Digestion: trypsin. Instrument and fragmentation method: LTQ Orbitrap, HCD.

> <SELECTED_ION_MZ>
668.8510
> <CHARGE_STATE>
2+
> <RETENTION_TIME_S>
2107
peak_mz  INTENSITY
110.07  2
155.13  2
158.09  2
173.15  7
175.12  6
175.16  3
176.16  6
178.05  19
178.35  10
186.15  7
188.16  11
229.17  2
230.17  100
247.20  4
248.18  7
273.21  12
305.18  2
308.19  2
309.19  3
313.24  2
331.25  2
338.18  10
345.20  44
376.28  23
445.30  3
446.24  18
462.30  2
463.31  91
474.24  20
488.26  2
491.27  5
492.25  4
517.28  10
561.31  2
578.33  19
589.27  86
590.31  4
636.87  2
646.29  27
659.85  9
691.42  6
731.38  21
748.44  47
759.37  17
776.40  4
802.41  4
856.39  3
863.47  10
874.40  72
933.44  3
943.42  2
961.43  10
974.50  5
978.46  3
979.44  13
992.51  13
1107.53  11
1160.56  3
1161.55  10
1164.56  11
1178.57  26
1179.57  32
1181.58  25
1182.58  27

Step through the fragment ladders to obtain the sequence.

The precursor ion (m/z 668.8510, charge 2+) has a neutral mass of 1335.687 Da.

y ladder, read from the C-terminal end, beginning with water plus a proton (19.018):
y1 376.28: +357.26 = K(+229.16)
y2 463.31: +87.03 = S
y3 578.33: +115.02 = D
y4 691.42: +113.09 = L/I
y5 748.44: +57.02 = G
y6 863.47: +115.03 = D
y7 992.51: +129.04 = E
Delta (MH+ - last y): 344.18 = D with the terminal +229.16

Beginning at a proton (1.007), read the b ions from the N-terminus:
b1 345.20: +344.19 = D with the terminal +229.16
b2 474.24: +129.04 = E
b3 589.27: +115.03 = D
b4 646.29: +57.02 = G
b5 759.37: +113.08 = L/I
b6 874.40: +115.03 = D
b7 961.43: +87.03 = S
MH+ less water exceeds the last b ion by 357.25, corresponding to K(+229.16)

Assigned peptide (tmt)-DEDGLDSK(tmt), theoretical mass 1335.692 Da. The masses do not tell L from I, so that choice is not read from the ladders.

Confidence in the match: 99%
Assigned peaks: y(1) 376.28, y(2) 463.31, y(3) 578.33, y(4) 691.42, y(5) 748.44, y(6) 863.47, y(7) 992.51, b(1) 345.20, b(2) 474.24, b(3) 589.27, b(4) 646.29, b(5) 759.37, b(6) 874.40, b(7) 961.43, y(2)-H2O 445.30, y(3)-NH3 561.31, y(7)-H2O 974.50, b(6)-H2O 856.39, b(7)-H2O 943.42, a(2) 446.24, a(5) 731.38, a(7) 933.44, prec-H2O^2 659.85, cleaved tag 230.17